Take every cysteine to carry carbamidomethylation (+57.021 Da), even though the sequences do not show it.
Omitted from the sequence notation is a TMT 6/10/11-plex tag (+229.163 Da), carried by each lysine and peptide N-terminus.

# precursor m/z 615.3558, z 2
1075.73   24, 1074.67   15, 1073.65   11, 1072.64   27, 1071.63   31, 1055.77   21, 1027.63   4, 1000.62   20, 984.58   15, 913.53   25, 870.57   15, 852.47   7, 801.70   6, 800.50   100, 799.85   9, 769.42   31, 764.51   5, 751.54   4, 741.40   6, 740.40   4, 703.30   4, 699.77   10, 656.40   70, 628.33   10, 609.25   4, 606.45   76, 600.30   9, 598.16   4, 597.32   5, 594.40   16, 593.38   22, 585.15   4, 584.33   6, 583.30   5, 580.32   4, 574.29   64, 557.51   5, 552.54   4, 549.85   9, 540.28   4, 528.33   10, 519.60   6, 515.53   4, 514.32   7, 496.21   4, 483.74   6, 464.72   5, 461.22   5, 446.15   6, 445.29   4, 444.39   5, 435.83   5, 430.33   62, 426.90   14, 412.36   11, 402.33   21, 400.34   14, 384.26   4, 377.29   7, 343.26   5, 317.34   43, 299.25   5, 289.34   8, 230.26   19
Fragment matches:
461.22,y4
574.29,y5
800.50,y7
913.53,y8
317.34,b1
430.33,b2
656.40,b4
769.42,b5
870.57,b6
984.58,b7
1055.77,b8
412.36,b2-H2O
751.54,b5-H2O
852.47,b6-H2O
289.34,a1
402.33,a2
1027.63,a8
606.45,prec-H2O++
Shortlist:
  SLPELTNAR: firm
Mods: only the fixed ones
Monoisotopic mass: 1228.6978 Da
Mass error: -0.6 ppm
Cleavages seen: 7 of 8
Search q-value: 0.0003
Measured neutral mass: 1228.697 Da
Order taken from the database: P3-E4

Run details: The sample was sourced from Paratrimastix pyriformis. Experimental condition: material: cells; tmt channels: differential centrifugation subcellular fractions (LOPIT). Proteins were digested with trypsin. Recorded with CID fragmentation (instrument: Orbitrap Fusion). MS2 resolution: low (0.5 m/z tolerance).